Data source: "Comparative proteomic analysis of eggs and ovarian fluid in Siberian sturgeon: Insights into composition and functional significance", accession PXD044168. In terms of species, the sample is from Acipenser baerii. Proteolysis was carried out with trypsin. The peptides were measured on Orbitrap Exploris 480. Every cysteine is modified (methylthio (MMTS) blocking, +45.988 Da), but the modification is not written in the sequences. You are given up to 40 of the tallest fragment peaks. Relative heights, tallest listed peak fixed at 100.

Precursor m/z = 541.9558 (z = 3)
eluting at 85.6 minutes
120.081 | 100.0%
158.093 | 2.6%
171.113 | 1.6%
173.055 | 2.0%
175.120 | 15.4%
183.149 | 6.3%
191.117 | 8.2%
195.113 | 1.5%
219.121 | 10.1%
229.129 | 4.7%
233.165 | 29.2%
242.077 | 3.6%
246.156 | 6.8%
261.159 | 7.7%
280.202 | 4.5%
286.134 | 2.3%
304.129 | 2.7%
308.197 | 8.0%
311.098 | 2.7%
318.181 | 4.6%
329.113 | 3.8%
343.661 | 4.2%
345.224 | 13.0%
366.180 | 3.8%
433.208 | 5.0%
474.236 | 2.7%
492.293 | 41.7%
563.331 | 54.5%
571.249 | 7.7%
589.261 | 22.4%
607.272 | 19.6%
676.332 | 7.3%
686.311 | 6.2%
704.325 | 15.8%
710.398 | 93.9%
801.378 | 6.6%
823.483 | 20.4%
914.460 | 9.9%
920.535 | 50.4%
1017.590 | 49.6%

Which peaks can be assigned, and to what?
y1 +R	175.120
y2 +A	246.156
y3 +V	345.224
y4 +F	492.293
y5 +A	563.331
y6 +F	710.398
y7 +I	823.483
y8 +P	920.535
y9 +P	1017.590
b2 +FL	261.159
b3 +G	318.181
b4 +D	433.208
b6 +SS	607.272
b7 +P	704.325
b8 +P	801.378
b9 +I	914.460
y1-NH3	158.093
y2-NH3	229.129
b6-H2O	589.261
b7-H2O	686.311
a2	233.165
a7	676.332
LG internal	171.113
GD internal	173.055
PP internal	195.113
PPI internal	308.197
FAF internal	366.180
Imm-F	120.081

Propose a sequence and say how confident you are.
{"FLGDSSPPIFAFVAR": "99%"}